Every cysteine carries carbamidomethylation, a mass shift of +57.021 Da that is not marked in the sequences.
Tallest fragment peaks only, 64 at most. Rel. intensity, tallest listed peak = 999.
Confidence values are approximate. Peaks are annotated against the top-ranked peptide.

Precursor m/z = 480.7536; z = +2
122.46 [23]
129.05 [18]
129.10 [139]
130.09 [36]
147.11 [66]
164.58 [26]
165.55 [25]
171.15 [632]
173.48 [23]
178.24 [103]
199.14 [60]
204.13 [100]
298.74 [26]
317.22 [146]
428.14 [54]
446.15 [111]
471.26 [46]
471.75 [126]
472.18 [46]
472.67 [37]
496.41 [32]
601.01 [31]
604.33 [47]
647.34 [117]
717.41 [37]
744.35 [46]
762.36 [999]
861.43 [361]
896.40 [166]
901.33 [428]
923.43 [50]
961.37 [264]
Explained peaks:
129.10  y1-H2O
130.09  y1-NH3
147.11  y1
171.15  a2
199.14  b2
204.13  y2
317.22  y3
446.15  int DNSE
471.75  precursor-H2O 2+
647.34  y6
744.35  y7-H2O
762.36  y7
861.43  y8
Putative peptide: VVDNSEIGK
Match confidence: 0.99
Modified residues: none
Calculated mass: 959.4924 Da
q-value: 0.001
Observed mass: 959.493 Da
Stretches of unproven order: N4-E6

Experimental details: The study's record names Spodoptera frugiperda and Trichoplusia ni. Experimental condition: strain: High Five; material: cells; extract: tryptic peptides, high pH reversed-phase prefractionated; method: MaxQuant Andromeda peak list, HCD FTMS. enzyme=trypsin. Fragments with a clear isotope pattern were recalculated as singly charged ions.